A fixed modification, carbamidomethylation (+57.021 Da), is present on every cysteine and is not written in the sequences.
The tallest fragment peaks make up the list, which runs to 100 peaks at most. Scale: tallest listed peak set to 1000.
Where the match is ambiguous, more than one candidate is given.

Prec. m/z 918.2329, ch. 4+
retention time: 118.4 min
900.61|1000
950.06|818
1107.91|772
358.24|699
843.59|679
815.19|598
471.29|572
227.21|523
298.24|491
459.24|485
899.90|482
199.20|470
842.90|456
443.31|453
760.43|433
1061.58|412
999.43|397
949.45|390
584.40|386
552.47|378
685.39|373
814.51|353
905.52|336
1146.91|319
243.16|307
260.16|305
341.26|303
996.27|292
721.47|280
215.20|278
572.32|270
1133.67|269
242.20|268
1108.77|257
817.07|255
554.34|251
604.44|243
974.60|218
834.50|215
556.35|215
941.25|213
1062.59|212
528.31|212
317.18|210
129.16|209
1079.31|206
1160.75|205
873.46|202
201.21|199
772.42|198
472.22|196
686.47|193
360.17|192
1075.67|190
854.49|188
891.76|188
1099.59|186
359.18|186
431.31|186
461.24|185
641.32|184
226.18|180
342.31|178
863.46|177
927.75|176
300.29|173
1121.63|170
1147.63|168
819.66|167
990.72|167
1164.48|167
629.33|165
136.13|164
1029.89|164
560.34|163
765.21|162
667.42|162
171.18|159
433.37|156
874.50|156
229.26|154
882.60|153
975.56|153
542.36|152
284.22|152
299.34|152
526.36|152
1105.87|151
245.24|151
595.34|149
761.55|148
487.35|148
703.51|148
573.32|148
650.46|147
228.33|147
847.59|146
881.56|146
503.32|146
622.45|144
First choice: LEDIITPM[+15.9949]DVSIIGCVVNGPGEALVSTLGVTGGNKK
Certainty: low
Other candidates: LEDLITPM[+15.9949]DVSIIGCVVNGPGEALVSTLGVTGGNKK [low]
Mass alone cannot separate the I and L versions.
Neutral mass: 3668.902 Da
Matched peaks under the best match: y5 (503.32), y6 (604.44), y7 (703.51), y8 (760.43), y9 (873.46), y10 (974.60), y11 (1061.58), y12 (1160.75), y18 2+ (842.90), y19 2+ (899.90), y20 2+ (949.45), y21 2+ (999.43), y22 2+ (1079.31), y23 2+ (1107.91), b2 (243.16), b3 (358.24), b4 (471.29), b5 (584.40), b6 (685.39), y1-H2O (129.16), b6-H2O (667.42), a2 (215.20), y17 2+ or y25 3+ (814.51), b3 isotope (359.18), b4 isotope (472.22), b6 isotope (686.47), y8 isotope (761.55), y10 isotope (975.56), y11 isotope (1062.59)

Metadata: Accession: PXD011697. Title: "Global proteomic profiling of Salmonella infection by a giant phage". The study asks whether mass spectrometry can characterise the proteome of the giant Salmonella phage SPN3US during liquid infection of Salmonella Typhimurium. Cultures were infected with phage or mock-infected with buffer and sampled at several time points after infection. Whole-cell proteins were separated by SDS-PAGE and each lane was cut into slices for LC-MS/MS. Recorded for this sample: organism: Salmonella enterica serovar Typhimurium; material: cells; medium: M9CA medium with glucose. For digestion, trypsin was used. Mass spectrometer used: Orbitrap Fusion Lumos. Fragment m/z values are accurate only to about 0.5.